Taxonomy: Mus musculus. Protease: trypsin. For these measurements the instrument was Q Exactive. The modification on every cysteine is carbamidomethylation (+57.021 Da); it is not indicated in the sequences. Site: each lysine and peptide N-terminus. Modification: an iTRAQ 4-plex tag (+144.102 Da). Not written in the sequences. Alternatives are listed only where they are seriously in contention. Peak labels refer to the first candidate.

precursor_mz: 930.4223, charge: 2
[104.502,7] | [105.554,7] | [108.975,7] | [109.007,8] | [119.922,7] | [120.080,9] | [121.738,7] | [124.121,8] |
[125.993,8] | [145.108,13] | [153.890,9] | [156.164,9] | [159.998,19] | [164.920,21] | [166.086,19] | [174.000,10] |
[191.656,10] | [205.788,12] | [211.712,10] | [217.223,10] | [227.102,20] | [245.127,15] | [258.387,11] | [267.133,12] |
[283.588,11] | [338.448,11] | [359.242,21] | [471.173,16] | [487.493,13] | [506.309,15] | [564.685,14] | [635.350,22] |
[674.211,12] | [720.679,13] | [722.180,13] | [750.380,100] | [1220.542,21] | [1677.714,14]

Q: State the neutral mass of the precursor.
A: Mass (neutral) 1858.830 Da, computed as (m/z − 1.00728) × 2.

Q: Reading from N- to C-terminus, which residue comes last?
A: The residue is phenylalanine (F).

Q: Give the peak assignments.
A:
m/z 166.086: y_1 +F
m/z 267.133: y_2 +T
m/z 359.242: b_2 +IT
m/z 506.309: b_3 +F
m/z 635.350: b_4 +E
m/z 750.380: b_5 +D
m/z 1220.542: b_9
m/z 471.173: internal EDPE
m/z 120.080: immonium F
m/z 145.108: intact tag

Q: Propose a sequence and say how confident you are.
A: {"ITFEDPEEDMIETF": "near certain, 99%"}

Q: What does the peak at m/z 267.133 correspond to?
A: At m/z 267.133: y_2, corresponding to the last 2 residues (TF), charge 1+.

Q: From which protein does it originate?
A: Coiled-coil domain-containing protein 183 (Ccdc183, A2AJB1), residues 485 to 498.

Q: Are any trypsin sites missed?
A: None present.

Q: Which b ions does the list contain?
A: b2, b3, b4, b5 and b9.